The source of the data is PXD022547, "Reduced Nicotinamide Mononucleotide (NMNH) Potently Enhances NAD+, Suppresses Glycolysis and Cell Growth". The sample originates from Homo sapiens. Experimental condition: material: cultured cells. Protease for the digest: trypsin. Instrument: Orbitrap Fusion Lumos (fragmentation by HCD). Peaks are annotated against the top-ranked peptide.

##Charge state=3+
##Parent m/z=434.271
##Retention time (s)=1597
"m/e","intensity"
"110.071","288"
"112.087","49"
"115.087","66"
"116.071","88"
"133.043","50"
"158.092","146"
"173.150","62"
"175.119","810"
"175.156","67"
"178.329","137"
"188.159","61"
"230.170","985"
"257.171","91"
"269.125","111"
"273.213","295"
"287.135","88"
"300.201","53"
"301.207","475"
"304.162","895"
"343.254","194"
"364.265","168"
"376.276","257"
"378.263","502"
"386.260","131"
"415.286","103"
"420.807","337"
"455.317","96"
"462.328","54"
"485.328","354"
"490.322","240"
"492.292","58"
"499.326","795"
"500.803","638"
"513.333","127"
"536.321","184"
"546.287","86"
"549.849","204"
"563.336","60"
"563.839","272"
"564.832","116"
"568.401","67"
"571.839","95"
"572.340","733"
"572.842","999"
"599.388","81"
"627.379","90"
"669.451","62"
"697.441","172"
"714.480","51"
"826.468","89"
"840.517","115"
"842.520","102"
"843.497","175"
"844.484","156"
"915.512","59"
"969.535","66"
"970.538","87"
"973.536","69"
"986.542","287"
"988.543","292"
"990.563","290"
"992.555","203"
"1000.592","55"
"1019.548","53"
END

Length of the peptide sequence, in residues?
7 residues.

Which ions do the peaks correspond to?
112.087 immonium R-NH3 | 158.092 y1-NH3 | 175.119 y1 | 230.170 whole tag | 273.213 a1 | 287.135 y2-NH3 | 301.207 b1 | 304.162 y2 | 378.263 b3++ | 490.322 b5-H2O++ | 492.292 y6-NH3++ | 499.326 b5++ | 500.803 y6++ | 546.287 y4 | 568.401 internal PK(tmt)L | 697.441 internal PK(tmt)LE | 1000.592 y6

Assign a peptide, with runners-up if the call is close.
1) (tmt)-APK(tmt)LEER 85%

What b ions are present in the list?
b1, b3 and b5.

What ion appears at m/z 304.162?
Assignment for m/z 304.162: y2, i.e. the last 2 residues (ER), charge 1+.